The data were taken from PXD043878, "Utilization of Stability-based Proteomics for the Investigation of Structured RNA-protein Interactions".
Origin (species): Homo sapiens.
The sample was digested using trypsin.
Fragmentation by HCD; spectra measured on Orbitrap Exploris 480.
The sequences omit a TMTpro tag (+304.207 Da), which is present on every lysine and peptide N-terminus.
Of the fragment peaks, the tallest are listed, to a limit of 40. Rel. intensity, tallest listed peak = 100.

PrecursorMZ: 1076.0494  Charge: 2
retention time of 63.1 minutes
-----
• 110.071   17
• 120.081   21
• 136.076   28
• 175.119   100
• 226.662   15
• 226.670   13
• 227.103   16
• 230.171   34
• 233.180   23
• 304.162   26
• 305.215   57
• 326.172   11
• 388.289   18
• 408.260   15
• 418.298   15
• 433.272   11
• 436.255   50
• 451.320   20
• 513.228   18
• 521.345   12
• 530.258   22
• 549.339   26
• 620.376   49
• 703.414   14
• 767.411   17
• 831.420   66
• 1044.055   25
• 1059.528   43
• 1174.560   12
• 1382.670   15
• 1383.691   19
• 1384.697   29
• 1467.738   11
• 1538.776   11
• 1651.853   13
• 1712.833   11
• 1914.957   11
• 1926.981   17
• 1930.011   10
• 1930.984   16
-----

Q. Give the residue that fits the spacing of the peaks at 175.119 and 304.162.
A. Spacing 129.043 -> glutamate (E), residue mass 129.043.

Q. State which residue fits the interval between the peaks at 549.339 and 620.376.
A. The gap comes to 71.037. The residue that fits is alanine (A), residue mass 71.037.

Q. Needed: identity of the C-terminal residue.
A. R, arginine.

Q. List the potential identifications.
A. MLAM[+15.9949]PIDLDTLSPEER, very high

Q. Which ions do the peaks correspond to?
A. 175.119 [y1]; 227.103 [internal PE]; 304.162 [y2]; 305.215 [whole tag]; 326.172 [internal PID]; 408.260 [a1]; 436.255 [b1]; 513.228 [y4-NH3]; 521.345 [a2]; 530.258 [y4]; 549.339 [b2]; 620.376 [b3]; 703.414 [b4-CH4SO]; 767.411 [b4]; 831.420 [y7]; 1044.055 [precursor-CH4SO++]; 1059.528 [y9]; 1174.560 [y10]; 1384.697 [y12]; 1467.738 [y13-CH4SO]; 1538.776 [y14-CH4SO]; 1651.853 [y15-CH4SO]

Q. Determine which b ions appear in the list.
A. b1, b2, b3 and b4.

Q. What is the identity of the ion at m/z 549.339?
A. Ion: b2. m/z: 549.339. Corresponds to the first 2 residues (ML), charge 1+.

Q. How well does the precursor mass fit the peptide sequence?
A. By calculation the m/z is 1076.0535, which means an error of -3.8 ppm.